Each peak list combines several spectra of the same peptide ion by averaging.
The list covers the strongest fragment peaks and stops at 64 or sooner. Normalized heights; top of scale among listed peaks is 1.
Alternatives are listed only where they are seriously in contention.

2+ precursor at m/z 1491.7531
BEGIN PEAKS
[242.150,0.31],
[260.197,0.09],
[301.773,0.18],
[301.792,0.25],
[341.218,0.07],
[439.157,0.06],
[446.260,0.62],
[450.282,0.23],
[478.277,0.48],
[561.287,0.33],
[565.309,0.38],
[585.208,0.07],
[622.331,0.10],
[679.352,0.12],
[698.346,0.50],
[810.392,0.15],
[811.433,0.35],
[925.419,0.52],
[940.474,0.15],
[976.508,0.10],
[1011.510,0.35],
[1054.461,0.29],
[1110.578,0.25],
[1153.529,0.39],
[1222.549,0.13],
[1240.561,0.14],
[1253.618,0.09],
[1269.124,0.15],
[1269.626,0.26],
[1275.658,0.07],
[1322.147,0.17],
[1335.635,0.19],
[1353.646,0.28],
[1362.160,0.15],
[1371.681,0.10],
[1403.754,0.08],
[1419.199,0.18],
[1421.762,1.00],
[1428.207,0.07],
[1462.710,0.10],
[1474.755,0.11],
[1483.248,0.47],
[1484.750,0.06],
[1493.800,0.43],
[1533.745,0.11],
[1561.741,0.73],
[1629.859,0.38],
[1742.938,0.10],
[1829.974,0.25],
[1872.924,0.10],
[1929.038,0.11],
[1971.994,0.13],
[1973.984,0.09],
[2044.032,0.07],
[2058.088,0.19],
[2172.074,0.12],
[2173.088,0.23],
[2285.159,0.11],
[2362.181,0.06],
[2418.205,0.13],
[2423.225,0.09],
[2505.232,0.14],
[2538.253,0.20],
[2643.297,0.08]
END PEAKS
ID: AAVVHSGGMDEVSLHAPTIVAELHDGEIK
Assignment confidence: secure
Modifications: none | Monoisotopic mass: 2981.4917 Da | Matched intensity: 82% | From protein: Bifunctional protein TrpGD (trpGD, P00904) | Protein's organism: Escherichia coli
Fragment matches:
BEGIN PEAKS
[242.150,0.31] [b3+],
[260.197,0.09] [y2+],
[301.773,0.18] [none],
[301.792,0.25] [none],
[341.218,0.07] [b4+],
[439.157,0.06] [internal HDGE],
[446.260,0.62] [y4+],
[450.282,0.23] [a5+],
[478.277,0.48] [b5+],
[561.287,0.33] [y5+],
[565.309,0.38] [b6+],
[585.208,0.07] [none],
[622.331,0.10] [b7+],
[679.352,0.12] [b8+],
[698.346,0.50] [y6+],
[810.392,0.15] [b9+],
[811.433,0.35] [y7+],
[925.419,0.52] [b10+],
[940.474,0.15] [y8+],
[976.508,0.10] [none],
[1011.510,0.35] [y9+],
[1054.461,0.29] [b11+],
[1110.578,0.25] [y10+],
[1153.529,0.39] [b12+],
[1222.549,0.13] [b13-H2O+],
[1240.561,0.14] [b13+],
[1253.618,0.09] [none],
[1269.124,0.15] [b25++],
[1269.626,0.26] [b25++ 13C],
[1275.658,0.07] [none],
[1322.147,0.17] [none],
[1335.635,0.19] [b14-H2O+],
[1353.646,0.28] [b14+],
[1362.160,0.15] [b27++],
[1371.681,0.10] [none],
[1403.754,0.08] [y13-H2O+],
[1419.199,0.18] [none],
[1421.762,1.00] [y13+],
[1428.207,0.07] [none],
[1462.710,0.10] [none],
[1474.755,0.11] [none],
[1483.248,0.47] [parent-NH3++],
[1484.750,0.06] [none],
[1493.800,0.43] [none],
[1533.745,0.11] [a16+],
[1561.741,0.73] [b16+],
[1629.859,0.38] [y15+],
[1742.938,0.10] [y16+],
[1829.974,0.25] [y17+],
[1872.924,0.10] [b19+],
[1929.038,0.11] [y18+],
[1971.994,0.13] [b20+],
[1973.984,0.09] [none],
[2044.032,0.07] [none],
[2058.088,0.19] [y19+],
[2172.074,0.12] [b22+],
[2173.088,0.23] [b22+ 13C],
[2285.159,0.11] [b23+],
[2362.181,0.06] [none],
[2418.205,0.13] [y23+],
[2423.225,0.09] [none],
[2505.232,0.14] [y24+],
[2538.253,0.20] [none],
[2643.297,0.08] [none]
END PEAKS

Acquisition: The sample was obtained from Escherichia coli. Peptide fragmentation: HCD.